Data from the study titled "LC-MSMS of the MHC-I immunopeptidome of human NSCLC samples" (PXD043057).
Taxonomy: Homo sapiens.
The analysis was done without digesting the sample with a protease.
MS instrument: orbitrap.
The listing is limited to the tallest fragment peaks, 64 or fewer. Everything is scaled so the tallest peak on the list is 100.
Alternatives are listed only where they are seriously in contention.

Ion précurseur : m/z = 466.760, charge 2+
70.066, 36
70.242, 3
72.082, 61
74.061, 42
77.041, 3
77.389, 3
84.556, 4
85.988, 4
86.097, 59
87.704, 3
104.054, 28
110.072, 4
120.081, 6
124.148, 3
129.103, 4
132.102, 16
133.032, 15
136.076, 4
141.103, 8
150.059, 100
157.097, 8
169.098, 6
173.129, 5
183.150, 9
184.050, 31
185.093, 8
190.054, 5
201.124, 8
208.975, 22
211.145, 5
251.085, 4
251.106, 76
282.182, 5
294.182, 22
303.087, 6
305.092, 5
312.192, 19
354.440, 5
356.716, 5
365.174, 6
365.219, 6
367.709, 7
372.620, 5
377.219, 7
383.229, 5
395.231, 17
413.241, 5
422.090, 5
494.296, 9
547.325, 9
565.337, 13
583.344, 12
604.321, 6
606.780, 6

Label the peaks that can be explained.
70.066 = imm P | 72.082 = imm V | 74.061 = imm T | 86.097 = imm L/I | 104.054 = imm M | 141.103 = a2 | 150.059 = y1 | 169.098 = b2 | 173.129 = internal-TV-CO | 183.150 = internal-PI-CO | 201.124 = internal-TV | 211.145 = internal-PI | 251.106 = y2 | 282.182 = b3 | 294.182 = internal-PIT-H2O | 312.192 = internal-PIT | 365.219 = b4-H2O | 383.229 = b4 | 413.241 = internal-PITT | 565.337 = b6-H2O | 583.344 = b6

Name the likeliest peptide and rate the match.
APITTVVTM 0.99

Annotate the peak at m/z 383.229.
The signal at m/z 383.229 corresponds to b4, namely the first 4 residues (APIT), charge 1+.